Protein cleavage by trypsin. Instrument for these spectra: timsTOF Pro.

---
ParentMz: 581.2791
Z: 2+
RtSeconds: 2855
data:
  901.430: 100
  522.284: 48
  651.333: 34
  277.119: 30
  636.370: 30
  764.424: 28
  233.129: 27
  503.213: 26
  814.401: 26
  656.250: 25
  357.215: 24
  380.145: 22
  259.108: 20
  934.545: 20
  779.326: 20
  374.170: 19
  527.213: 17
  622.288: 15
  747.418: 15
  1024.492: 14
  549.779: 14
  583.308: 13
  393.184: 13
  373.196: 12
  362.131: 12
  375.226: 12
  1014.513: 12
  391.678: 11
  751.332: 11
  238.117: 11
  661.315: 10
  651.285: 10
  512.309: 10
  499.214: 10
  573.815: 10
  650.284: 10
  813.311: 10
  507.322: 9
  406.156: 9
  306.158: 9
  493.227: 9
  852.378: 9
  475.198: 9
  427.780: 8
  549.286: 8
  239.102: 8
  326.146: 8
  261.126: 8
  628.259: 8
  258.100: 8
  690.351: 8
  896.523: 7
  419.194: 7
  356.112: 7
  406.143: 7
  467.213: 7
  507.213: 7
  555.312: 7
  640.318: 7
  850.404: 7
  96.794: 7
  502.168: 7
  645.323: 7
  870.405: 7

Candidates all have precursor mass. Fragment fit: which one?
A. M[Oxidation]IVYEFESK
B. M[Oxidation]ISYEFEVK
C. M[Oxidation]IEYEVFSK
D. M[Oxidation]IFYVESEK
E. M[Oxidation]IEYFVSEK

Final answer: B, M[Oxidation]ISYEFEVK.

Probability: 0.99
What each peak is:
- a2, 233.129
- b2, 261.126
- y3-H2O, 357.215
- y3, 375.226
- internal SYE, 380.145
- internal ISYE, 493.227
- y4, 522.284
- internal SYEF, 527.213
- y5, 651.333
- y6, 814.401
- b7-CH4SO, 852.378
- y7, 901.430
- y8, 1014.513